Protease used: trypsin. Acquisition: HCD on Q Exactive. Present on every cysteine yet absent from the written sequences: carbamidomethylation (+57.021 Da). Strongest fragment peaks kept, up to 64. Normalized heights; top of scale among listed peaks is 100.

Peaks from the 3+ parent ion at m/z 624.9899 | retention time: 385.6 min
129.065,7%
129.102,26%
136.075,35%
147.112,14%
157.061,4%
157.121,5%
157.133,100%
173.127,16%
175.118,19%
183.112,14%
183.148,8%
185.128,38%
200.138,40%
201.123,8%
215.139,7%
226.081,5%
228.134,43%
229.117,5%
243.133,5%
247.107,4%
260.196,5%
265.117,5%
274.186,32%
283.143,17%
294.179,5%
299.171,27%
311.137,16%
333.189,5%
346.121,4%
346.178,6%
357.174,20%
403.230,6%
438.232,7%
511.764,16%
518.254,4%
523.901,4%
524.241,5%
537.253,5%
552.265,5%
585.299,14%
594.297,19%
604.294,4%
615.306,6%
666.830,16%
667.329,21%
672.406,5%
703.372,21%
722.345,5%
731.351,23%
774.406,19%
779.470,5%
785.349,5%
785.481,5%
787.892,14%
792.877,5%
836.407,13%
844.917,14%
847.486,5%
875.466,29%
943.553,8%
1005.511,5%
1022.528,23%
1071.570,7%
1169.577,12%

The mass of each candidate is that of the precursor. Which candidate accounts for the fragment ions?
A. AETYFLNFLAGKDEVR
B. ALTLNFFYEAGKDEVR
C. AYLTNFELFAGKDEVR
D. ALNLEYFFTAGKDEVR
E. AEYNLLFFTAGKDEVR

D: ALNLEYFFTAGKDEVR. b and y ions with a match: 6 for A, 8 for B, 6 for C, 18 for D and 12 for E.

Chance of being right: 0.99
Interpreted peaks:
- 129.065: internal-AG
- 136.075: imm Y
- 157.133: a(2)
- 175.118: y(1)
- 185.128: b(2)
- 200.138: internal-LN-CO
- 201.123: internal-EV-CO
- 215.139: internal-LE-CO
- 228.134: internal-LN
- 229.117: internal-EV
- 243.133: internal-LE
- 274.186: y(2)
- 283.143: internal-YF-CO
- 299.171: b(3)
- 311.137: internal-YF
- 357.174: internal-NLE
- 403.230: y(3)
- 438.232: y(8)++
- 511.764: y(9)++
- 518.254: y(4)
- 585.299: y(10)++
- 666.830: y(11)++
- 667.329: y(11)++ M+1
- 703.372: y(6)
- 722.345: y(12)-H2O++
- 731.351: y(12)++
- 774.406: y(7)
- 787.892: y(13)++
- 836.407: y(14)-NH3++
- 844.917: y(14)++
- 875.466: y(8)
- 1005.511: y(9)-NH3
- 1022.528: y(9)
- 1169.577: y(10)